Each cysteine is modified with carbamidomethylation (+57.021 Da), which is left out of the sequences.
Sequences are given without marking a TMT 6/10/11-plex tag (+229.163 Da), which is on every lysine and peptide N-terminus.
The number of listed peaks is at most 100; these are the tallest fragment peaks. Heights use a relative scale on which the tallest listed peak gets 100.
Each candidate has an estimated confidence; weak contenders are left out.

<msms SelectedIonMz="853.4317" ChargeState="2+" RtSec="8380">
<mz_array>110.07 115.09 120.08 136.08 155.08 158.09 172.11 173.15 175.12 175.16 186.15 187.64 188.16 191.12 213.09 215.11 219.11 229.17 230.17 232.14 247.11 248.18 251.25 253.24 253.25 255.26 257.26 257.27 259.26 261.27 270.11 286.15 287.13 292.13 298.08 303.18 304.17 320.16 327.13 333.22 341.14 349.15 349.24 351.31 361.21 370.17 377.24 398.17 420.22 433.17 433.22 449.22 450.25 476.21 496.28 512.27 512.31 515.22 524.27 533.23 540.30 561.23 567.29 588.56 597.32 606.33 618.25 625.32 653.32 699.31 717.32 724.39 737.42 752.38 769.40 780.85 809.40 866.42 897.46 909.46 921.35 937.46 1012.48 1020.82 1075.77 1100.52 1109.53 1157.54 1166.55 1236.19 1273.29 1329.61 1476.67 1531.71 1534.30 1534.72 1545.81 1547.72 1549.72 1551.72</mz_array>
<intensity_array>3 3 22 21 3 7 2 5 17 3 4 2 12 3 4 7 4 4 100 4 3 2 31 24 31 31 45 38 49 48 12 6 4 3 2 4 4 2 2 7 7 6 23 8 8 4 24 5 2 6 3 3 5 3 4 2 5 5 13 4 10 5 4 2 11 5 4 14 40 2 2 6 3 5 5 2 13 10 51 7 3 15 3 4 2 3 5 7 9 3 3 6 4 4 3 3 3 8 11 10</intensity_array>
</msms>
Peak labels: {"imm(F)": 120.08, "imm(Y)": 136.08, "y1-NH3": 158.09, "y1": 175.12, "y2-NH3": 215.11, "whole tag": 230.17, "y2": 232.14, "int GPD": 270.11, "y3-NH3": 286.15, "int GAY": 292.13, "y3": 303.18, "int GVF": 304.17, "int YGV": 320.16, "int GPDG": 327.13, "int PDGA": 341.14, "int GAYG": 349.15, "a1": 349.24, "b1": 377.24, "int YGPD": 433.17, "y4-NH3": 433.22, "y4": 450.25, "a2": 512.31, "b2": 540.30, "int PDGAYG": 561.23, "b3": 597.32, "y6": 606.33, "y7": 769.40, "b5": 809.40, "b6": 866.42, "y9": 897.46, "b7": 937.46, "y10": 1012.48, "b8": 1100.52, "y11": 1109.53, "b9": 1157.54, "y12": 1166.55, "y13": 1329.61}
Peptide: FYGPDGAYGVFAGR
Conf.: 0.99
Other candidates: none in contention
Modified residues: only the fixed ones | Chemical formula: C78[13C]4H113N18[15N]O21 | Theoretical neutral mass: 1704.8463 Da | Bonds covered: 13 of 13 | From protein: Membrane-associated progesterone receptor component (MGAL_10B000244, A0A8B6CVA6) | Species: Mytilus galloprovincialis | Observed mass: 1704.849 Da | Order taken from the database: none

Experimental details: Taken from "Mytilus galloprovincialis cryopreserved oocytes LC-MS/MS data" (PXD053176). The sample originates from Mytilus galloprovincialis. Sample conditions: material: oocytes; multiplexed conditions: seawater control, DMSO 1.5 M, ethylene glycol 1.5 M, each cryoprotectant with flash freezing or monitored slow freezing; fraction: 6. Peptides were generated by digestion with trypsin. The data come from LTQ Orbitrap Elite.